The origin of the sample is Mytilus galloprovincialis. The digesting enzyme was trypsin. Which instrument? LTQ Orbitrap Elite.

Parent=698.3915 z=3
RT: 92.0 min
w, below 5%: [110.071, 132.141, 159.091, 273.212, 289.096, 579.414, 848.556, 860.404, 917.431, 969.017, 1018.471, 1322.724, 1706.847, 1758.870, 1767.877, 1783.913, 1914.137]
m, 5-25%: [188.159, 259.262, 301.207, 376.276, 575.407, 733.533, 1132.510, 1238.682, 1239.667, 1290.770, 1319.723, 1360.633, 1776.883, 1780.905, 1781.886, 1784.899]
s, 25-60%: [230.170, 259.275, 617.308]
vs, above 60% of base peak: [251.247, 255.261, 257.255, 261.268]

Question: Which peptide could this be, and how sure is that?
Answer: (+229.16)-ASGGDWGGTNIDK(+229.16)K(+229.16)
Probability: 99%
Alternatives: none in contention

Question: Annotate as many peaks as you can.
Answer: Imm-W 159.091; cleaved tag 230.170; a(1) 273.212; b(1) 301.207; y(1) 376.276; b(5) 617.308; y(2) 733.533; y(3) 848.556; b(7) 860.404; b(8) 917.431; b(9) 1018.471; b(10) 1132.510; y(8) 1290.770; b(12) 1360.633

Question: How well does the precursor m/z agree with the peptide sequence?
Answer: We calculate m/z 698.3913, so the error is +0.2 ppm.

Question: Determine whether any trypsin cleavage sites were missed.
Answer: The missed-cleavage count is 1, with no cut after K13.

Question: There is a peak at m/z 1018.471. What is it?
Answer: m/z 1018.471 represents b(9), namely the first 9 residues (ASGGDWGGT), charge 1+.